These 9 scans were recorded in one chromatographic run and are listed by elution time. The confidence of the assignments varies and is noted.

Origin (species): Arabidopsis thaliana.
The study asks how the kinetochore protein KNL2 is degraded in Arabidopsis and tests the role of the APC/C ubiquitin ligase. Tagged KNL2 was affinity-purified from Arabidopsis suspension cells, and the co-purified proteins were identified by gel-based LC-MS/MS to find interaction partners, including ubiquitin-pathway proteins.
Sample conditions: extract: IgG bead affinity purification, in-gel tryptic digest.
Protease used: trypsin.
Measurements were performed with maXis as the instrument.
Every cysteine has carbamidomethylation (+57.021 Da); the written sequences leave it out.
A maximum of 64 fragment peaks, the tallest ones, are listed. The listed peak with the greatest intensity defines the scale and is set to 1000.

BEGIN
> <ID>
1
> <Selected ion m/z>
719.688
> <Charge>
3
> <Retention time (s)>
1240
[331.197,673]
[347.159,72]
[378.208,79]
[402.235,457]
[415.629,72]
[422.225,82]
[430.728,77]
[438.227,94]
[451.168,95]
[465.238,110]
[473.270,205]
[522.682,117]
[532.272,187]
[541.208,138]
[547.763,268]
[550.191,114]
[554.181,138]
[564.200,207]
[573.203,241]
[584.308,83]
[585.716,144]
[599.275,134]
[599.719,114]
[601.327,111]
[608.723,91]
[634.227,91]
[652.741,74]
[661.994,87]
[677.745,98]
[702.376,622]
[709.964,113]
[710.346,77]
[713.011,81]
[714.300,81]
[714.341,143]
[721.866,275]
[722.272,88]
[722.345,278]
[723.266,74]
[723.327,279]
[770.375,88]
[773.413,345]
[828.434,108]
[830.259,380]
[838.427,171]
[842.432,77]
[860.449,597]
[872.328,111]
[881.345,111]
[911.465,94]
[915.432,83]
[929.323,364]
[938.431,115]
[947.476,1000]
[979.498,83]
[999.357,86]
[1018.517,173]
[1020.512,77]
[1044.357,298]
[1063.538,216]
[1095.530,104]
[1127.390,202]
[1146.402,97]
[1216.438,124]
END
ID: SGHVKPGQTSDPQSGFATVEK [55%]
Annotated peaks: 532.272 y10++, 547.763 b11++, 838.427 y8, 979.498 b10, 1063.538 y10

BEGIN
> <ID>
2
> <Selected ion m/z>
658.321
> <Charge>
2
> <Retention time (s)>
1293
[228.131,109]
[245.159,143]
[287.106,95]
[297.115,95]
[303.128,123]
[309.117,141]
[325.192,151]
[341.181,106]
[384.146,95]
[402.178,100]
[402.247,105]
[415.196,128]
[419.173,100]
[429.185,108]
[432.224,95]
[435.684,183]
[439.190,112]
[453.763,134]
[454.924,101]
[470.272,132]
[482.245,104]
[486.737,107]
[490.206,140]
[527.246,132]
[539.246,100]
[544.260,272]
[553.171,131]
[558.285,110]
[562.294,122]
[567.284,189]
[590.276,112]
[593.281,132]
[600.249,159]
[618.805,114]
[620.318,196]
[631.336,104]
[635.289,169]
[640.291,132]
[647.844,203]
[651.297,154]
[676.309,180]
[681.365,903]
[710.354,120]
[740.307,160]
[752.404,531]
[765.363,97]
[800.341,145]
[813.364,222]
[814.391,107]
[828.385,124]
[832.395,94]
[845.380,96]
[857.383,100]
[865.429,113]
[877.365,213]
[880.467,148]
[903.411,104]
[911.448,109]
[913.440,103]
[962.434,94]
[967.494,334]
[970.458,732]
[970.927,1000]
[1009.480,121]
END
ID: FNSSQAPNPTPR [90%]
Formula: C56H86N18O19
Theoretical neutral mass: 1314.6317 Da
Residues whose order the peaks leave open: F1-S3, P7-N8, P9-R12
Annotated peaks: 303.128 internal SSQ, 341.181 y6++, 432.224 y8-NH3++, 470.272 y4, 567.284 y5-NH3, 681.365 y6, 752.404 y7, 880.467 y8, 967.494 y9

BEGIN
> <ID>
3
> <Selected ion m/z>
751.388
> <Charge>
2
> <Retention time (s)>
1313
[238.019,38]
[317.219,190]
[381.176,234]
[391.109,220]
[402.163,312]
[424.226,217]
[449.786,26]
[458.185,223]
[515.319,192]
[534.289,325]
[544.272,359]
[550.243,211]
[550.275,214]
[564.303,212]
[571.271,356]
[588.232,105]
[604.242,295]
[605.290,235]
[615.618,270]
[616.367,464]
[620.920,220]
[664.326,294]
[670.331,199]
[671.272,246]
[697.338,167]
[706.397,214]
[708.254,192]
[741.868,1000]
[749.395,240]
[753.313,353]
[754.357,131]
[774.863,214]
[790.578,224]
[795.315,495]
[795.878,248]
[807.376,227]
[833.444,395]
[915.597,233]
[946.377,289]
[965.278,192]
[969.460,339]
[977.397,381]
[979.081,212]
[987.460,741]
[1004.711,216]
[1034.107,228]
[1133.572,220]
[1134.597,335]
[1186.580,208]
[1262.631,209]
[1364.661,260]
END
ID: not identified

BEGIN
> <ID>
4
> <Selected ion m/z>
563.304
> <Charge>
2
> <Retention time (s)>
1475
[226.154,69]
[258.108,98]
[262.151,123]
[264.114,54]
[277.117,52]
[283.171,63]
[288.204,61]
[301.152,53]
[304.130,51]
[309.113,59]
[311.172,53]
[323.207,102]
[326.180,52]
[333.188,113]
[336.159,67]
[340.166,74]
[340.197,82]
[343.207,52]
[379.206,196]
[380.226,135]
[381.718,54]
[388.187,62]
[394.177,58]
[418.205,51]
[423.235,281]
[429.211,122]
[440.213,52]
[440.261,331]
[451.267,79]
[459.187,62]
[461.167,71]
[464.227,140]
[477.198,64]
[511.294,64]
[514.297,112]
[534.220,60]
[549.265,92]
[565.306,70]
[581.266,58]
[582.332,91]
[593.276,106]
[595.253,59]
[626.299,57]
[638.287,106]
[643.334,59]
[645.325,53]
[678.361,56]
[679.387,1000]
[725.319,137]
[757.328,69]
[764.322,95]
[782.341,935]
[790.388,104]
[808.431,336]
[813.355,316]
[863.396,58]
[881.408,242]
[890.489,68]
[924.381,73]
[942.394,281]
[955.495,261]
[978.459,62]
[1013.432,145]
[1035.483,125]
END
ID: [Acetyl]-KFEPAAPPAR [90%]
Formula: C52H80N14O14
Theoretical neutral mass: 1124.5978 Da
Residues whose order the peaks leave open: P8-R10
Annotated peaks: 301.152 b2-NH3, 326.180 y3-NH3, 340.197 y7++, 343.207 y3, 423.235 y4-NH3, 429.211 b3-H2O, 440.261 y4, 511.294 y5, 565.306 y6-NH3, 582.332 y6, 679.387 y7, 808.431 y8, 955.495 y9

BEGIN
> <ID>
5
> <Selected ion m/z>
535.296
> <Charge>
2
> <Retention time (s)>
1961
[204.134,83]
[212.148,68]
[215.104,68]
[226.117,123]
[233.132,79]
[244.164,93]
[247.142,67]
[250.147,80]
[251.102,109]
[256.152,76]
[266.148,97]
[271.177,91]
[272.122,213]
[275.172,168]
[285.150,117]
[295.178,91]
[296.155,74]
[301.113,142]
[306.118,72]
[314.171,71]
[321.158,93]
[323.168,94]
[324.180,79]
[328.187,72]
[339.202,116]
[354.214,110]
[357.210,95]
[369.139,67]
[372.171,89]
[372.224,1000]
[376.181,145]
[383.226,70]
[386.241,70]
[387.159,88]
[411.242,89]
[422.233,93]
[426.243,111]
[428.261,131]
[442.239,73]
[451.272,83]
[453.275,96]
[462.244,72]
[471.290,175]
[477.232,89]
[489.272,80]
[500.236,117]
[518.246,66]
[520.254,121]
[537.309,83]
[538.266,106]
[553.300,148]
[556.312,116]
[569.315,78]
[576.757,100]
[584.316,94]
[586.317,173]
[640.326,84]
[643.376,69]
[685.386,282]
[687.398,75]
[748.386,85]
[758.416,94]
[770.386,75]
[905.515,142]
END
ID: YAGNVIIYR at M+1 [40%]
Annotated peaks: 321.158 y2-NH3, 451.272 y3, 905.515 y8

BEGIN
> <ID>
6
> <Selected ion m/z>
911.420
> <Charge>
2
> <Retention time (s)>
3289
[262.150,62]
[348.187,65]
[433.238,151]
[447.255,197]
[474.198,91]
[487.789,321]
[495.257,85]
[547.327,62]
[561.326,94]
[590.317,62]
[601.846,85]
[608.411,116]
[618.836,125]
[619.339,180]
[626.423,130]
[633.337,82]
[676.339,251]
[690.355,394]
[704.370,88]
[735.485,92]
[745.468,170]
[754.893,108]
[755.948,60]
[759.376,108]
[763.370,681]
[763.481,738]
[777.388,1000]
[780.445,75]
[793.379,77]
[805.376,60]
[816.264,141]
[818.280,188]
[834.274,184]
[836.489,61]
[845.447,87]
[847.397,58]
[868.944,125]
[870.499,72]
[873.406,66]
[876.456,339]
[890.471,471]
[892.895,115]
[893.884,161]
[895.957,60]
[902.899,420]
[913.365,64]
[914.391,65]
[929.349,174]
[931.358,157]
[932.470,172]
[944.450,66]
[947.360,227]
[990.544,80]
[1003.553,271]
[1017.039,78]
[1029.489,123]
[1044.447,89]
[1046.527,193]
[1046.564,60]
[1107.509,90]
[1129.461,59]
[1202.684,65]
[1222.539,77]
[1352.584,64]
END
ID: LENIEDYAQSYFGSGK at M+1 [85%]
Formula: C81H117N19O29
Theoretical neutral mass: 1819.8265 Da
Residues whose order the peaks leave open: L1-E5, Q9-Y11, G13-K16
Annotated peaks: 348.187 y4, 495.257 y5, 873.406 y8, 944.450 y9, 1107.509 y10, 1222.539 y11

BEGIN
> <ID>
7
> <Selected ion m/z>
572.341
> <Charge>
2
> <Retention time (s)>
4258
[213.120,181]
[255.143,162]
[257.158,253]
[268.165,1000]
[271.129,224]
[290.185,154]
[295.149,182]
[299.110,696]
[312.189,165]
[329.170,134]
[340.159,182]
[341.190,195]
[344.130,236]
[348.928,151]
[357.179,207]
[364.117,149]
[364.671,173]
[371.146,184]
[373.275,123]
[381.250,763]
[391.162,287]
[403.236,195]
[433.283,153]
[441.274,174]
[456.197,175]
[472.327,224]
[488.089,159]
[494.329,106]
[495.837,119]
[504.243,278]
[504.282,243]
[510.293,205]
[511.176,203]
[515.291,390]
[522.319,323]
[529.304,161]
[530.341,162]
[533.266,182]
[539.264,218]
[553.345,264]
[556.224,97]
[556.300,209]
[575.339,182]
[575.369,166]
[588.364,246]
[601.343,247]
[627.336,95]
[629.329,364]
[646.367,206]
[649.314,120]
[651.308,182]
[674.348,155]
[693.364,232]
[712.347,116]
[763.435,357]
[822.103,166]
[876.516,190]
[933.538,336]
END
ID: [Delta:H(2)C(2)]-LAGLLENFIK [40%]
Annotated peaks: 268.165 b3, 357.179 internal LEN, 381.250 b4, 391.162 internal ENF, 494.329 b5, 504.243 internal LENF, 504.282 y4-NH3, 763.435 y6, 876.516 y7, 933.538 y8

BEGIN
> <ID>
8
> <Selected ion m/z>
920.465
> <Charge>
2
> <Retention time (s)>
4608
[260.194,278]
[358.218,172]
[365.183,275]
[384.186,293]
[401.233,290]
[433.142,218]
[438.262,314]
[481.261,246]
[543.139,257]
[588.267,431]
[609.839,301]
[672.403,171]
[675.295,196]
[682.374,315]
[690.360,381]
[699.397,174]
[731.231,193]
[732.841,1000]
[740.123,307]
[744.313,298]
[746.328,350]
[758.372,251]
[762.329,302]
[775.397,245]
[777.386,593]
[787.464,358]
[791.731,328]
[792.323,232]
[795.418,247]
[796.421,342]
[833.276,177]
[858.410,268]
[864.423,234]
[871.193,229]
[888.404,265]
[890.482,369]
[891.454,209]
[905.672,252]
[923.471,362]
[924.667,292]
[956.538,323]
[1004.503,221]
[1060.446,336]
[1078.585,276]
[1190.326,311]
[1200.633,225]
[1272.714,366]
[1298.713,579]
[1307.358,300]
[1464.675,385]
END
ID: [Delta:H(2)C(2)]-IFADDSSLAVNPFYVR [40%]
Annotated peaks: 358.218 b3, 588.267 b5, 675.295 b6, 744.313 b7-H2O, 762.329 b7, 777.386 y14++, 795.418 y6, 1078.585 y9

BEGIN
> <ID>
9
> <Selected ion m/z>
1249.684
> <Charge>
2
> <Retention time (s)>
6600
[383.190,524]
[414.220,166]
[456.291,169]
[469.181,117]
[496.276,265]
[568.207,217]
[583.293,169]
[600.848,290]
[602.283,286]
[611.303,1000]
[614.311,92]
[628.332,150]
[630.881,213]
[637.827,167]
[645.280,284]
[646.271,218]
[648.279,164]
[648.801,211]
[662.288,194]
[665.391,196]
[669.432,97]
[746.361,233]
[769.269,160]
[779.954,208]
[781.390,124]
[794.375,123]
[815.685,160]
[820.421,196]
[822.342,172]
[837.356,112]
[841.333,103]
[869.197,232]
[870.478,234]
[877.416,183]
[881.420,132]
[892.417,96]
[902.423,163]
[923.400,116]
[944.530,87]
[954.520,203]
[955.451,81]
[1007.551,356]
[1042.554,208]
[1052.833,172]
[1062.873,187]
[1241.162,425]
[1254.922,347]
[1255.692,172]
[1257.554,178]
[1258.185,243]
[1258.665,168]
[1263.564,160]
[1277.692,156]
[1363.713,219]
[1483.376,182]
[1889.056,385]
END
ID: [Delta:H(2)C(2)]-ELNIDPSVILTYLEELEQLLK [40%]
Annotated peaks: 383.190 b3, 496.276 b4, 611.303 b5, 877.416 b8-NH3, 944.530 y16++, 1007.551 b9, 1241.162 parent-NH3++, 1277.692 y10